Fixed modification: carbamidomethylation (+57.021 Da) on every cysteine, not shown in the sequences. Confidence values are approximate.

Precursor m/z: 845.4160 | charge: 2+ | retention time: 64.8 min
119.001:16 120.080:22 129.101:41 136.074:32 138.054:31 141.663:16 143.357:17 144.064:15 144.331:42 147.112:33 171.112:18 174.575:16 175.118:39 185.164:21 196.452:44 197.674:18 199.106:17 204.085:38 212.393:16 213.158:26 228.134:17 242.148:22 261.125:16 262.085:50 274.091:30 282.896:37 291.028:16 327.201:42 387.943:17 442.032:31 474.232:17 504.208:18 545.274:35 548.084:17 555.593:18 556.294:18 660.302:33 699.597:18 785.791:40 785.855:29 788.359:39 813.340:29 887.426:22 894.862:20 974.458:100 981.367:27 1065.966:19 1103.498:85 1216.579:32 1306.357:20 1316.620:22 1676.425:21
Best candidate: LVNM[Oxidation]LESVQDNQQR, probability 99%
Mods: oxidation on M4 | Molecular formula: C68H116N22O26S | Theoretical neutral mass: 1688.8152 Da | Precursor error: +1.3 ppm | Explained intensity: 35% | Backbone bonds with an ion: 10 of 13 | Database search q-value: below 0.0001 | Precursor neutral mass: 1688.817 Da
Ion assignments: 175.118 is y1, 185.164 is a2, 213.158 is b2, 327.201 is b3, 474.232 is b4, 504.208 is int. NM[Oxidation]LE, 545.274 is y4, 660.302 is y5, 788.359 is y6, 887.426 is y7, 974.458 is y8, 1103.498 is y9, 1216.579 is y10

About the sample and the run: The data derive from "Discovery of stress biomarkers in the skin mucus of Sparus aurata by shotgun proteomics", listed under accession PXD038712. Species: Sparus aurata. Sample details: material: skin mucus; treatment: hypoxia. Digestion enzyme: trypsin. The data come from Q Exactive.